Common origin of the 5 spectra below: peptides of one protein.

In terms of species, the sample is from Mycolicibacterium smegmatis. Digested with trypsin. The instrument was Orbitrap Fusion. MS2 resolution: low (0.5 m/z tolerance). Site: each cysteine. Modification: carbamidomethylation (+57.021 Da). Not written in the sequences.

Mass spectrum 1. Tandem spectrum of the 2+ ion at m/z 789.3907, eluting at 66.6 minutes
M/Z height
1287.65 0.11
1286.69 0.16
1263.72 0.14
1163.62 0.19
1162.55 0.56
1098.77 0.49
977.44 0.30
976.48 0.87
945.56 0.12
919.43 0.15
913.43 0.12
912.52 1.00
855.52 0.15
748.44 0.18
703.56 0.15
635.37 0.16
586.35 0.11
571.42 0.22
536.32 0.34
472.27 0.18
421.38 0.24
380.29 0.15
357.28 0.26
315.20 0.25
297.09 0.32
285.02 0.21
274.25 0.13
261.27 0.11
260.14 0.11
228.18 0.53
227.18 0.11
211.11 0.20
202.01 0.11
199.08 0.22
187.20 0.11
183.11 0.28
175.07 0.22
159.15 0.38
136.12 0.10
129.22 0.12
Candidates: {"INSTWGGNLVDM[+15.9949]VR": "very strong"}
Fragment assignments: 159.15 Imm-W; 175.07 y1; 211.11 b2-17; 228.18 b2; 274.25 y2; 297.09 b3-18; 315.20 b3; 421.38 y3; 536.32 y4; 635.37 y5; 748.44 y6; 919.43 y8; 976.48 y9; 977.44 y9+i; 1162.55 y10; 1163.62 y10+i; 1263.72 y11; 1286.69 b12-18; 1287.65 b12-18+i

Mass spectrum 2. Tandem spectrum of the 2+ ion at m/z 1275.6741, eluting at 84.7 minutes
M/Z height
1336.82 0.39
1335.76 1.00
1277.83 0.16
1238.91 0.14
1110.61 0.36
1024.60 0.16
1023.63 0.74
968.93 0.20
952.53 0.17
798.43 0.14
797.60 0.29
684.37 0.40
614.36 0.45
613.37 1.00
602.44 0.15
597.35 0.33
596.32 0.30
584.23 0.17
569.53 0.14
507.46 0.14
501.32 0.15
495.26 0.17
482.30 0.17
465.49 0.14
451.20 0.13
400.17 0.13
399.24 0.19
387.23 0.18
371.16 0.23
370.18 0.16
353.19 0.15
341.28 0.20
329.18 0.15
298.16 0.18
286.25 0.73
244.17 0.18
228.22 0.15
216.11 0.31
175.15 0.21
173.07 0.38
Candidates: {"TALLNTPVSGSSSPGASPELAPELVR": "very strong"}
Fragment assignments: 173.07 b2; 175.15 y1; 286.25 b3; 370.18 y3-17; 387.23 y3; 399.24 b4; 495.26 b5-18; 596.32 b6-18 or y5-17; 597.35 b6-17; 613.37 y5; 684.37 y6; 797.60 y7; 798.43 y7+i; 968.93 y20^2; 1023.63 y9; 1110.61 y10; 1335.76 y13; 1336.82 y13+i

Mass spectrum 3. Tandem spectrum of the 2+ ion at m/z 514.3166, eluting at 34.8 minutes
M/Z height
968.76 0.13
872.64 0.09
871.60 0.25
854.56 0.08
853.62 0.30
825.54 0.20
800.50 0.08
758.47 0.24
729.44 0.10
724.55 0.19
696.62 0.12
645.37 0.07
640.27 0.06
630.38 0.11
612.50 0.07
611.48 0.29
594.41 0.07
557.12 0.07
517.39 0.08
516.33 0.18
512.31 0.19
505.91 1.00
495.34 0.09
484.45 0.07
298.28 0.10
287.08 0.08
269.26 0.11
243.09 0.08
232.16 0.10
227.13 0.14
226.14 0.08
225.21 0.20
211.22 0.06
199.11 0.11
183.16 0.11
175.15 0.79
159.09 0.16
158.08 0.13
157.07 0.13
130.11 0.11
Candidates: {"RILEVIER": "very strong"}
Fragment assignments: 157.07 y1-18; 175.15 y1; 287.08 y2-17; 484.45 a4; 495.34 b4-17; 512.31 b4; 516.33 y4; 517.39 y4+i; 594.41 b5-17; 611.48 b5; 612.50 b5+i; 645.37 y5; 724.55 b6; 758.47 y6; 825.54 a7; 853.62 b7; 871.60 y7; 872.64 y7+i

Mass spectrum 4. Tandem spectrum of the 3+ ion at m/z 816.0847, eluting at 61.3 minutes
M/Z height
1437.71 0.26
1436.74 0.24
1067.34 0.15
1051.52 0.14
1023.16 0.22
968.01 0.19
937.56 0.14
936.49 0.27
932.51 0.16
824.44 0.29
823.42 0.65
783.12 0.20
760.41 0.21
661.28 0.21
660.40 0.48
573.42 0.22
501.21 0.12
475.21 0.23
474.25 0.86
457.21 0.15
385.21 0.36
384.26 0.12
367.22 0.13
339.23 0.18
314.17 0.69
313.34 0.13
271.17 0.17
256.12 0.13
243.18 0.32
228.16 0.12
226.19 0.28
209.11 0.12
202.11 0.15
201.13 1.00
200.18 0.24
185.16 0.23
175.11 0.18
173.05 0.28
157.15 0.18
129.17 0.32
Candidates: {"AELAQAALNKPSNSDIYSVPMAR": "very strong"}
Fragment assignments: 157.15 y1-18; 173.05 a2; 175.11 y1; 201.13 b2; 228.16 y2-18; 314.17 b3; 367.22 b4-18; 385.21 b4; 457.21 y4-17; 474.25 y4; 475.21 y4+i; 573.42 y5; 660.40 y6; 661.28 y6+i; 783.12 y14^2; 823.42 y7; 824.44 y7+i; 936.49 y8; 1051.52 y9; 1067.34 y20^2; 1436.74 y13; 1437.71 y13+i

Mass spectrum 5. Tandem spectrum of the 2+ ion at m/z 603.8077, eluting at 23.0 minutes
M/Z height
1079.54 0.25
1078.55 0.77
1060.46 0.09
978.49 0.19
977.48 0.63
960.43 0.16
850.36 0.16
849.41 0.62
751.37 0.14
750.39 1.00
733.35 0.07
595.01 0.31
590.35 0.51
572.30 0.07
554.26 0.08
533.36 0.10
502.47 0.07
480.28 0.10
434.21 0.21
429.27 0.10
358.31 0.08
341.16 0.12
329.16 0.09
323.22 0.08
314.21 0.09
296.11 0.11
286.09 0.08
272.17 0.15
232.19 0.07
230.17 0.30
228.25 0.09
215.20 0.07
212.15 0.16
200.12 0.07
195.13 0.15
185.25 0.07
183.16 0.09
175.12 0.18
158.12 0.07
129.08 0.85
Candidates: {"KTQVCGVMAGR": "very strong"}
Fragment assignments: 158.12 y1-17; 175.12 y1; 212.15 b2-18; 215.20 y2-17; 230.17 b2; 232.19 y2; 286.09 y3-17; 341.16 b3-17; 358.31 b3; 429.27 a4; 434.21 y4; 533.36 y5; 572.30 y6-18; 590.35 y6; 595.01 prec-18^2; 733.35 y7-17; 750.39 y7; 751.37 y7+i; 849.41 y8; 850.36 y8+i; 960.43 y9-17; 977.48 y9; 978.49 y9+i; 1060.46 y10-18; 1078.55 y10; 1079.54 y10+i

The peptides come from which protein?
L-lysine-epsilon aminotransferase (lat, I7FH82).

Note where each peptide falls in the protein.
TALLNTPVSGSSSPGASPELAPELVR (2-27), AELAQAALNKPSNSDIYSVPMAR (89-111), KTQVCGVMAGR (307-317), INSTWGGNLVDMVR (333-346), RILEVIER (349-356).

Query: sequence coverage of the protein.
covered=82; length=454 residues; coverage=18%